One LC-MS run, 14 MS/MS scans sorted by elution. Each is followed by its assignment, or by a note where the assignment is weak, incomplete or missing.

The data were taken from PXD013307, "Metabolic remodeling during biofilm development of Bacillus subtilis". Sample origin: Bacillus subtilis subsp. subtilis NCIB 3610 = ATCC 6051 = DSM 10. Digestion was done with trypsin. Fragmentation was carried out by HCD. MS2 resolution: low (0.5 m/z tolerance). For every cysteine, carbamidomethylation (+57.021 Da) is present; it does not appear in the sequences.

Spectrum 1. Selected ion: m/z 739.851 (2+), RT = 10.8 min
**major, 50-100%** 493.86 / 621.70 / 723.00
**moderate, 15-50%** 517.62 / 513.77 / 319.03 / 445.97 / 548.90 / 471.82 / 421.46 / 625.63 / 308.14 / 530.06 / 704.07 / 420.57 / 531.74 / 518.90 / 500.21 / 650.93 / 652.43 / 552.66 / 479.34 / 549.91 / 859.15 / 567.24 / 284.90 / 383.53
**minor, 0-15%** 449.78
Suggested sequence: unidentified

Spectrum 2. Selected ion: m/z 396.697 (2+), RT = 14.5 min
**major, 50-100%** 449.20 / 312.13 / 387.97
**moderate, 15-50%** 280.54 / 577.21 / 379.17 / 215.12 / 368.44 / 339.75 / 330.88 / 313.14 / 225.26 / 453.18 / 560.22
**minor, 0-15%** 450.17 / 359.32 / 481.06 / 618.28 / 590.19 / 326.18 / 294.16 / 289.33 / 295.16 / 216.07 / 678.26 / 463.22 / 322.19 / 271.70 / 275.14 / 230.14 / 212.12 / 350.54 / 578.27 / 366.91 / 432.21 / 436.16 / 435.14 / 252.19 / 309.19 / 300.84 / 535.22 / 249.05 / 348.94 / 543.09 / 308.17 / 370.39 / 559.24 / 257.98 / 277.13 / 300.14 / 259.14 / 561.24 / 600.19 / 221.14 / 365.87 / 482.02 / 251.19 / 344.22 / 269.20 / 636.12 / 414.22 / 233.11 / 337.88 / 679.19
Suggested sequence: not identified

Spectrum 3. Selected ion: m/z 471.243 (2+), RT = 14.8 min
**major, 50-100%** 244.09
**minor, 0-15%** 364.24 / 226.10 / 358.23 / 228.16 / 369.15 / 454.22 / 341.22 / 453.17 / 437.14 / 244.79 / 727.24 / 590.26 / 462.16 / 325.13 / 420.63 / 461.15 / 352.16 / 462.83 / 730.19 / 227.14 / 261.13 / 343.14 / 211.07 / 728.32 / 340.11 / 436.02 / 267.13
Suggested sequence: TLHEQSAR
Estimated probability: 90%
Matched intensity: 18%; Order not shown by the fragments: T1-L2, E4-R8
Identified fragments:
590.26,y5
727.24,y6
364.24,y6 2+
228.16,y2-H2O
453.17,a4
462.16,prec-H2O 2+
728.32,y6 M+1

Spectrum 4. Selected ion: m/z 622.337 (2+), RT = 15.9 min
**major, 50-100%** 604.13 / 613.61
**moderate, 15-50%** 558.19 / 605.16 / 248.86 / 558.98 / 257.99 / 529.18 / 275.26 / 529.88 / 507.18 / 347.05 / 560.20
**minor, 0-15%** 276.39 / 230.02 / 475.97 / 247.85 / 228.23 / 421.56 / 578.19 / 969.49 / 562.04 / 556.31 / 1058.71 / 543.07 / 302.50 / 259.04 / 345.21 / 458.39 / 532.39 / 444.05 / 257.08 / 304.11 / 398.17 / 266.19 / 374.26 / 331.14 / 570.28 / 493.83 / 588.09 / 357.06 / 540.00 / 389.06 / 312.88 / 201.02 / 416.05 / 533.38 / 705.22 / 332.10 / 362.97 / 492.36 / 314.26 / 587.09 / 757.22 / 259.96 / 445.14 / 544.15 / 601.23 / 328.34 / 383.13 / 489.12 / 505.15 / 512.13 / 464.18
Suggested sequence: unidentified

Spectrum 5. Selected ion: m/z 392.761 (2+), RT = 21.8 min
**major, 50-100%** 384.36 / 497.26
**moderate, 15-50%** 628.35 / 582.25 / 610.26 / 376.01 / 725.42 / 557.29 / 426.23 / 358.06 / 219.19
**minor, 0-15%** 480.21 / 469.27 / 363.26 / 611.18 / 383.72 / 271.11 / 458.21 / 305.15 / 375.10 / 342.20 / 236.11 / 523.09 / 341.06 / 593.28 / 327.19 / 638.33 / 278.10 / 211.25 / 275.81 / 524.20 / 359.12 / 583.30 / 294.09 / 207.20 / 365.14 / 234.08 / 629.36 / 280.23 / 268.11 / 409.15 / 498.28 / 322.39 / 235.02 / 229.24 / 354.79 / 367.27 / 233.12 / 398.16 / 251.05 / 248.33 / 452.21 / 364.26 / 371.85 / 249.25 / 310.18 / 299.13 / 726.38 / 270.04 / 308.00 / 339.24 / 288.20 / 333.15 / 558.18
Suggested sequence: RAVVALR
Estimated probability: 95%
Matched intensity: 39%; Order not shown by the fragments: none
Identified fragments:
288.20,y2
458.21,y4
557.29,y5
628.35,y6
327.19,b3
426.23,b4
497.26,b5
610.26,b6
271.11,y2-NH3
342.20,y3-NH3
310.18,b3-NH3
409.15,b4-NH3
480.21,b5-NH3
593.28,b6-NH3
299.13,a3
469.27,a5
383.72,prec-H2O 2+
498.28,b5 M+1
558.18,y5 M+1
611.18,b6 M+1
629.36,y6 M+1

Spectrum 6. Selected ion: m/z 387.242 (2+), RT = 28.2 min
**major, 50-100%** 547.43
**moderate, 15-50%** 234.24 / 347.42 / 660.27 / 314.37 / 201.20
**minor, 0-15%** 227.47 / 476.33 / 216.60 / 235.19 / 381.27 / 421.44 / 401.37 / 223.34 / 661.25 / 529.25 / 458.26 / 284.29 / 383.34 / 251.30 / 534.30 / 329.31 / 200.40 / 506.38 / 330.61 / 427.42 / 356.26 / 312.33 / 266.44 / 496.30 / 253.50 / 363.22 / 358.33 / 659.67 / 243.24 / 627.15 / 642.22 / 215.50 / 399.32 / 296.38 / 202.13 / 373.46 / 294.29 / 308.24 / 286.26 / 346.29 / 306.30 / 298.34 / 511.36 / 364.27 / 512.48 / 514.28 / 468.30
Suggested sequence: LIAELSK
Estimated probability: 95%
Matched intensity: 62%; Order not shown by the fragments: S6-K7
Identified fragments:
234.24,y2
347.42,y3
476.33,y4
547.43,y5
660.27,y6
227.47,b2
427.42,b4
329.31,y3-H2O
458.26,y4-H2O
529.25,y5-H2O
661.25,y6 M+1

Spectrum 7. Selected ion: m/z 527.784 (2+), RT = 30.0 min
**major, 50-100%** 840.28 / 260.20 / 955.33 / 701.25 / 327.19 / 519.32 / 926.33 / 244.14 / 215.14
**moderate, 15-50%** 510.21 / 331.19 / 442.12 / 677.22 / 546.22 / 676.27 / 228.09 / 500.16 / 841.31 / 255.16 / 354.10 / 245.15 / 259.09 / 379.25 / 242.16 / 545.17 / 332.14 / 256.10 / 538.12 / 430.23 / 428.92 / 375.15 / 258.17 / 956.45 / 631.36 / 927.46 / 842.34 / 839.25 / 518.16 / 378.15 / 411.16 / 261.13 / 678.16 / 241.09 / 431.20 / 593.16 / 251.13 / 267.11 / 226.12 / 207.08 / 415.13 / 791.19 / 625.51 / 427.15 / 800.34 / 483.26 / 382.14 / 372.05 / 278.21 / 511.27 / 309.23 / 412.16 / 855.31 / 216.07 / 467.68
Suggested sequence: KGFELTTMK
Estimated probability: 55%
Lower-ranked matches: another sequence or form (confidence 45%)
Identified fragments:
278.21,y2
379.25,y3
593.16,y5
926.33,y8
676.27,b6
927.46,y8 M+1

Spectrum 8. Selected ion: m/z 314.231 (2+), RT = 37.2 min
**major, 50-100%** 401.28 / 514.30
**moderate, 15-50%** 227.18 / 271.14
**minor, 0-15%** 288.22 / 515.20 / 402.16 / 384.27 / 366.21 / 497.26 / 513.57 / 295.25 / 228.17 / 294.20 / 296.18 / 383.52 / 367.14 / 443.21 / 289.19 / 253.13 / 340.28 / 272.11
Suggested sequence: not identified

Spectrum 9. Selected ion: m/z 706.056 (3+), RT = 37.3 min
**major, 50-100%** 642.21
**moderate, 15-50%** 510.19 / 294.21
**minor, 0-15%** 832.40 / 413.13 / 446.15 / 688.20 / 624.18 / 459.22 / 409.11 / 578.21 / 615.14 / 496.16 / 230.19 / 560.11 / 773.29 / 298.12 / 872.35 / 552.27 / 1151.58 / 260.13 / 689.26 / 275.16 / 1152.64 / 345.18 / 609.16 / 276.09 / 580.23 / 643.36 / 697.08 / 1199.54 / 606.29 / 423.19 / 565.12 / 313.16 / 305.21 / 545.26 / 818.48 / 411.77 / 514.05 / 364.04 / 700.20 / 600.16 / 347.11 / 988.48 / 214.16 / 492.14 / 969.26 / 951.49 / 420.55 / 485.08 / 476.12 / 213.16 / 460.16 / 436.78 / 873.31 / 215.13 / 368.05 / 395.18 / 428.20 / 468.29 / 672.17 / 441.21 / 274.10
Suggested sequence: QIVDRLDQYIVGQQNAKK
Estimated probability: 40%
Lower-ranked matches: another sequence or form (confidence 60%)
Identified fragments:
275.16,y2
773.29,y7
872.35,y8
688.20,y12-NH3 2+
313.16,a3
873.31,y8 M+1

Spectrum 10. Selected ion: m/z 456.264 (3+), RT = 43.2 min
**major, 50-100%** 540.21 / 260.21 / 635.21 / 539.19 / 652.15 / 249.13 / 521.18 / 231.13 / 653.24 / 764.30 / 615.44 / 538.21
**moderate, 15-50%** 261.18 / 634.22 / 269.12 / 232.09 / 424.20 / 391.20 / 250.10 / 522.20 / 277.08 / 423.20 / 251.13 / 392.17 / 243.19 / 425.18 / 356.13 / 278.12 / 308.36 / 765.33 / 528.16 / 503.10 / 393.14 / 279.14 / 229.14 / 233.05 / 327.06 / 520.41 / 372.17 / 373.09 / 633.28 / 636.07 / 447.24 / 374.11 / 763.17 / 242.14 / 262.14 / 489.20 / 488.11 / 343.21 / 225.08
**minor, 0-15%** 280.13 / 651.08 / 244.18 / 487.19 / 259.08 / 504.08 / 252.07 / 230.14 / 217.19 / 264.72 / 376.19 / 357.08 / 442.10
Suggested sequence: no reliable match

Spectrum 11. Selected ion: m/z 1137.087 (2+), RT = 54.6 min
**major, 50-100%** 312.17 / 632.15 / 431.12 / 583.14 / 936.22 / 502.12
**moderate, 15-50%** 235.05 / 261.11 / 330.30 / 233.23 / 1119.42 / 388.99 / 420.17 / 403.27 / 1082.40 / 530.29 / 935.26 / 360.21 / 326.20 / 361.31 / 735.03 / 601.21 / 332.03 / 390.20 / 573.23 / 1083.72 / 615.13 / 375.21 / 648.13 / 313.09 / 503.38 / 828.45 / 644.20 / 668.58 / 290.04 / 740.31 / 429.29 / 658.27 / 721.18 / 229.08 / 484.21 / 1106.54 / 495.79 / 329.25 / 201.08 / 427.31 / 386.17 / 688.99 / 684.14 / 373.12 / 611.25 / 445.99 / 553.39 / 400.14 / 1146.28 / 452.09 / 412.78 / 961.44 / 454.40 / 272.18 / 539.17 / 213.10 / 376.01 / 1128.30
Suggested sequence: unknown

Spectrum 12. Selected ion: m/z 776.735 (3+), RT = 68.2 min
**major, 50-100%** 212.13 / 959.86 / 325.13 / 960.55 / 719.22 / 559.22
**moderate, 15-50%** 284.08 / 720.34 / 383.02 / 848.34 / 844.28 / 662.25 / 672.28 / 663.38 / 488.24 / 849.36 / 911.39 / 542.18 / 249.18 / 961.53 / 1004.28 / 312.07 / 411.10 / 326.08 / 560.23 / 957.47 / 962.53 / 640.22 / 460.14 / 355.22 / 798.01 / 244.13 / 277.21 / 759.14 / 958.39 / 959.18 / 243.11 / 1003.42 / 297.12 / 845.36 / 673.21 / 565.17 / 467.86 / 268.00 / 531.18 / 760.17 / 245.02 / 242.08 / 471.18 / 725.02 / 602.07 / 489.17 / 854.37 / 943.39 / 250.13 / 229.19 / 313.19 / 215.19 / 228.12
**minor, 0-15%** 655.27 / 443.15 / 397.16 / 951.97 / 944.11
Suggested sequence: unidentified

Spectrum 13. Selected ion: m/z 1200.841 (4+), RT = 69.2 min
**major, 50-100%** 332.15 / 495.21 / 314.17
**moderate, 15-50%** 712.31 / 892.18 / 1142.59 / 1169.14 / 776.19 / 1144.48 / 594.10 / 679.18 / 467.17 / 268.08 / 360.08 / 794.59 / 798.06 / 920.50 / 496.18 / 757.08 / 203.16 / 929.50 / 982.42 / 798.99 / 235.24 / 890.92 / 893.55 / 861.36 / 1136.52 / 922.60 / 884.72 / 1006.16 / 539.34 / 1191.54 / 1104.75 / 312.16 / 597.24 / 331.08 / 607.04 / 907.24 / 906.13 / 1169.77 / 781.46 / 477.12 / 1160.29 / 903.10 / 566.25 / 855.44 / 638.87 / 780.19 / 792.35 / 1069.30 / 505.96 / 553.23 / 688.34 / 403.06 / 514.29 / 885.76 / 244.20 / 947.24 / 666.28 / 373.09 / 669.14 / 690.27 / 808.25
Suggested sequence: not identified

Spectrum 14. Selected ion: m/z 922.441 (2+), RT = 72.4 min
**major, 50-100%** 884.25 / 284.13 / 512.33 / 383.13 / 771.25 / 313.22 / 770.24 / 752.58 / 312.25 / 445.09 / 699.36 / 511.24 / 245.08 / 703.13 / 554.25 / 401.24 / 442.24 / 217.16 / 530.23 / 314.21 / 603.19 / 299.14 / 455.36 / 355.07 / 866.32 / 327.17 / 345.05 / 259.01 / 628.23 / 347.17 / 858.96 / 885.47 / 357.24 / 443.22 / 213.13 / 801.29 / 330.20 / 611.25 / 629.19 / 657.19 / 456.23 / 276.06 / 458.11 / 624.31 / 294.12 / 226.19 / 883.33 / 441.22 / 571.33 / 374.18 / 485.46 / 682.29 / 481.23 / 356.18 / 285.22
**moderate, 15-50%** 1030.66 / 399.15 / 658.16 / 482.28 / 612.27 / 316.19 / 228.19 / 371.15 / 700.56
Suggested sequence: unknown